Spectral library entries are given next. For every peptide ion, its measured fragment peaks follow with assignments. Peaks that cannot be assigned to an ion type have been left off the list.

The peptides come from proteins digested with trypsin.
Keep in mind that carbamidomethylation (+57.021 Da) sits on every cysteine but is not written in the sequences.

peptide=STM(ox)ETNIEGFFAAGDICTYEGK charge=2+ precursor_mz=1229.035
[186.12, 84] [y(2)-H2O],
[204.13, 268] [y(2)],
[216.10, 131] [int TN],
[219.11, 167] [int FA],
[259.07, 235] [int M(ox)E-H2O],
[277.09, 691] [int M(ox)E],
[315.17, 524] [y(3)-H2O],
[333.18, 148] [y(3)],
[336.12, 154] [b(3)],
[360.12, 136] [int TM(ox)E-H2O],
[378.14, 247] [int TM(ox)E],
[447.15, 153] [b(4)-H2O],
[465.16, 179] [b(4)],
[496.24, 586] [y(4)],
[597.29, 482] [y(5)],
[757.31, 1000] [y(6)],
[870.41, 493] [y(7)],
[1042.45, 619] [y(9)],
[1113.49, 131] [y(10)],
[1184.52, 330] [y(11)],
[1331.60, 150] [y(12)],
[1664.73, 119] [y(15)]
Confidence in the match: 0.99

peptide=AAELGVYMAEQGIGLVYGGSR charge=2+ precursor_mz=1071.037
[175.12, 1000] [y(1)],
[228.13, 329] [int GIG],
[245.12, 264] [y(2)-NH3],
[262.15, 251] [y(2)],
[272.13, 436] [b(3)],
[300.15, 146] [int ELG],
[376.19, 392] [y(4)],
[442.23, 154] [b(5)],
[539.26, 382] [y(5)],
[808.43, 887] [y(8)],
[978.53, 570] [y(10)],
[1306.67, 743] [y(13)],
[1437.70, 673] [y(14)],
[1600.77, 308] [y(15)]
Confidence in the match: 0.99